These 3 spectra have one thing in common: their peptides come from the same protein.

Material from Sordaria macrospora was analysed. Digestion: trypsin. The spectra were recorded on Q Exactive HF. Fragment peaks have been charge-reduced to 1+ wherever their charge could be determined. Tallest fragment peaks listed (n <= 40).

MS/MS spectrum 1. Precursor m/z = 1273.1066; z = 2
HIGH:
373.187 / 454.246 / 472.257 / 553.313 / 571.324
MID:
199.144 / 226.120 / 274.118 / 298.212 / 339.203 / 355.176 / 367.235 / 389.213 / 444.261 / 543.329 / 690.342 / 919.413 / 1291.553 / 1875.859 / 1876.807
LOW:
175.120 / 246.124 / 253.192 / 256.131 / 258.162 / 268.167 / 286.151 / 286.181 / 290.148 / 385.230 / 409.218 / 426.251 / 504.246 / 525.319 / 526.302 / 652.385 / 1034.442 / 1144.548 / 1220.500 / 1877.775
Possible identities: {"VVSWVVPQLMDAWDNDSVDVDR": "99%"}
Fragment assignments: {"y1": 175.12, "b2": 199.14, "internal PQ": 226.12, "internal SW-CO": 246.12, "b3-H2O": 268.17, "internal SW": 274.12, "b3": 286.18, "y2": 290.15, "internal PQL": 339.20, "internal VSW-H2O": 355.18, "internal VSW": 373.19, "y3": 389.21, "a4": 444.26, "b4-H2O": 454.25, "b4": 472.26, "y4": 504.25, "a5": 543.33, "b5-H2O": 553.31, "b5": 571.32, "b6-H2O": 652.39, "y6": 690.34, "y8": 919.41, "y9": 1034.44, "y10": 1220.50, "y11": 1291.55}

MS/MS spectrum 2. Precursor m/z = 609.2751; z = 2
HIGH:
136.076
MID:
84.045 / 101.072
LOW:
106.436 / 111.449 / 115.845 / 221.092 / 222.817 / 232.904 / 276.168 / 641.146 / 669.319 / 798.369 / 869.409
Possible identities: {"YGQAEYTETR": "99%"}
Fragment assignments: {"Imm-E-H2O": 84.05, "Imm-Q": 101.07, "Imm-Y": 136.08, "b2": 221.09, "y2": 276.17, "y5": 669.32, "y6": 798.37, "y7": 869.41}

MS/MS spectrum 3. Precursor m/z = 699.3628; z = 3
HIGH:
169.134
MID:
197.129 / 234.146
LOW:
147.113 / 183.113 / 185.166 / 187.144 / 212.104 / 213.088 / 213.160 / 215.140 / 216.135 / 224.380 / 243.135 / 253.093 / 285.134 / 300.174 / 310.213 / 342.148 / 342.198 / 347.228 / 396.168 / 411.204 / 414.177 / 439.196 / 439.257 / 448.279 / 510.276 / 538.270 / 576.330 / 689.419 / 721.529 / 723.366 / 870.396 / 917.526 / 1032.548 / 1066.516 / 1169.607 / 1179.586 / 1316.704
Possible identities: {"[-17.0265]-QVMPVIEFHDDLLQTISK": "99%"}
Fragment assignments: {"y1": 147.11, "a2": 183.11, "y2-H2O": 216.14, "y2": 234.15, "internal PVI": 310.21, "b3": 342.15, "y3": 347.23, "internal EFH-H2O": 396.17, "a4": 411.20, "internal EFH": 414.18, "b4": 439.20, "internal PVIE": 439.26, "y4": 448.28, "a5": 510.28, "b5": 538.27, "y5": 576.33, "y6": 689.42, "y12(2+)": 723.37, "y8": 917.53, "y9": 1032.55, "y10": 1169.61, "y11": 1316.70}

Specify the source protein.
Uncharacterized protein (SMACR_02856, A0A8S8ZPR3).

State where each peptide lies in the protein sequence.
QVMPVIEFHDDLLQTISK (370-387), VVSWVVPQLMDAWDNDSVDVDR (481-502), YGQAEYTETR (676-685).

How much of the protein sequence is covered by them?
50 of 794 residues, which is 6%.